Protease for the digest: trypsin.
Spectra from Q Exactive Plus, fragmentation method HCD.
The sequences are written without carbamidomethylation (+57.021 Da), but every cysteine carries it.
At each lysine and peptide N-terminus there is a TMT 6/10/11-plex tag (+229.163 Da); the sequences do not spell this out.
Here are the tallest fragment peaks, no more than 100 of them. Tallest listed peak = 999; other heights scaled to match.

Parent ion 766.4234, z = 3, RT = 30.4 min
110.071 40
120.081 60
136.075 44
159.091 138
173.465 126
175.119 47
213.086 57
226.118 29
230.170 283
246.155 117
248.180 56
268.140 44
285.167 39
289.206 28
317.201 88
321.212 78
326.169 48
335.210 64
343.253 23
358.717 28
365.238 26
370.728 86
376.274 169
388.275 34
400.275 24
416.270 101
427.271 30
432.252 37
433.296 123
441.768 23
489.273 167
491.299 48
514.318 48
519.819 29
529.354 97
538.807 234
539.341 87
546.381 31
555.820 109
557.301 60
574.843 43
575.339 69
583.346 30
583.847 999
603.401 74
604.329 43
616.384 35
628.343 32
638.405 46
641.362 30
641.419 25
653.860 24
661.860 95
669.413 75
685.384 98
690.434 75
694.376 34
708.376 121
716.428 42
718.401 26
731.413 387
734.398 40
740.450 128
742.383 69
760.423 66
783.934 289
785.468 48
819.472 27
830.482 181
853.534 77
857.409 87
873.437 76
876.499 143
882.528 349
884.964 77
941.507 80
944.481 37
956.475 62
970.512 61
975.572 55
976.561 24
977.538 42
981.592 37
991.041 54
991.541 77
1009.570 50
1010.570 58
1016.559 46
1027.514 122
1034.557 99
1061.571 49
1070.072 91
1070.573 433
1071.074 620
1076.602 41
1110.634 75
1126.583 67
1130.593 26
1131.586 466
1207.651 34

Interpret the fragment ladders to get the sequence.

The precursor, m/z 766.4234 with charge state 3+, has neutral mass 2296.248 Da.

From a start of water plus a proton (19.018), the y ions read from the C-terminal end:
y1 376.274: +357.256 = K(+229.16)
y2 539.341: +163.067 = Y
y3 638.405: +99.064 = V
y4 785.468: +147.063 = F
y5 882.528: +97.060 = P
From the final y ion to the whole peptide (MH+): 1414.73 = an unassigned stretch

b series, reading in from the N-terminus, initial value a proton (1.007):
b1 317.201: +316.194 = S with the terminal +229.16
b2 416.270: +99.069 = V
b3 529.354: +113.084 = L/I
b4 616.384: +87.030 = S
b5 731.413: +115.029 = D
b6 830.482: +99.069 = V
b7 1016.559: +186.077 = W
b8 1131.586: +115.027 = D

b 1131.586 plus y 882.528 differs from the neutral mass plus two protons by 284.15 = a mass that would fit Q + R

These steps get as far as SVLSDVWD(284.15 Da)PFVYK, leaving the gaps open. Each L may be isoleucine.

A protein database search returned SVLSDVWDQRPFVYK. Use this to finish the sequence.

- QR: calculated 284.160, observed 284.15
Its calculated mass is 2296.262 Da, and the precursor gives 2296.248.

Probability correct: 0.99
Fragment matches: 583.847: y7²⁺ | 1131.586: b8 | 731.413: b5 | 882.528: y5 | 783.934: y10²⁺ | 230.170: cleaved tag | 830.482: b6 | 376.274: y1 | 159.091: imm(W) | 708.376: b10²⁺ | 416.270: b2 | 529.354: b3 | 317.201: b1 | 539.341: y2 | 941.507: y13²⁺ | 991.541: y14²⁺+i | 884.964: y12²⁺ | 575.339: y7-NH3²⁺ | 760.423: precursor-H2O³⁺ | 120.081: imm(F) | 991.041: y14²⁺ | 785.468: y4 | 1016.559: b7 | 638.405: y3 | 136.075: imm(Y) | 734.398: y9²⁺ | 285.167: int QR | 616.384: b4 | 388.275: a2 | 641.362: y8²⁺ | 519.819: y6²⁺ | 289.206: a1 | 441.768: y5²⁺